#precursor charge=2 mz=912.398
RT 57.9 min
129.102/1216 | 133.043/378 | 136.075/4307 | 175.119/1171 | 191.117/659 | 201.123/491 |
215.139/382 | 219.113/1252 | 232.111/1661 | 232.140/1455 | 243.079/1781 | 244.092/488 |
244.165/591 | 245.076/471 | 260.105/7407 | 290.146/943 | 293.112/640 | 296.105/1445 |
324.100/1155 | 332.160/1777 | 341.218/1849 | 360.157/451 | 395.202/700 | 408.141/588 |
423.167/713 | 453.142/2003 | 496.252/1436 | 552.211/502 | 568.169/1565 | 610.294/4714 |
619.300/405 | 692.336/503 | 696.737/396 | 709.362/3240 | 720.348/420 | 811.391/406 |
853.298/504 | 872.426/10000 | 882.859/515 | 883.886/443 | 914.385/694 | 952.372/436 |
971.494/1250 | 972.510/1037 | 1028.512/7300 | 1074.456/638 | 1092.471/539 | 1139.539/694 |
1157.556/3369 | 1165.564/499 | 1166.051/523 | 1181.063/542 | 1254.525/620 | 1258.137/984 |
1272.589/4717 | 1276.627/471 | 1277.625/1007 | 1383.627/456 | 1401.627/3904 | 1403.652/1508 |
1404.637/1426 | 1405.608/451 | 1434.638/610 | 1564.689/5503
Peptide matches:
1. VC(cam)YEDEGVYVNTYGR	almost certain, 99%
Monoisotopic mass: 1822.7832 Da; Bond coverage: 13 of 14; Neutral mass: 1822.781 Da; Residues the ladder does not order: V1-C2
Assigned peaks: y1 (175.119); y2 (232.140); y3 (395.202); y4 (496.252); y5 (610.294); y6 (709.362); y7 (872.426); y8 (971.494); y9 (1028.512); y10 (1157.556); y11 (1272.589); y12 (1401.627); y13 (1564.689); b2 (260.105); b3 (423.167); b4 (552.211); b7 (853.298); b8 (952.372); y6-NH3 (692.336); y10-H2O (1139.539); y12-H2O (1383.627); a2 (232.111); int(ED) (245.076); int(YE) (293.112); int(C(cam)Y-CO) (296.105); int(C(cam)Y) (324.100); int(YED) (408.141); int(C(cam)YE) (453.142); int(C(cam)YED) (568.169); Imm-C(cam) (133.043); Imm-Y (136.075)

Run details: Material from Homo sapiens was analysed. Conditions of this sample: strain: K562; treatment: none (nuclear proteome); extract: nuclear extract, FASP digest; method: label-free, SAX fractionation; fraction: SAX pH 3. Fragmentation technique: HCD.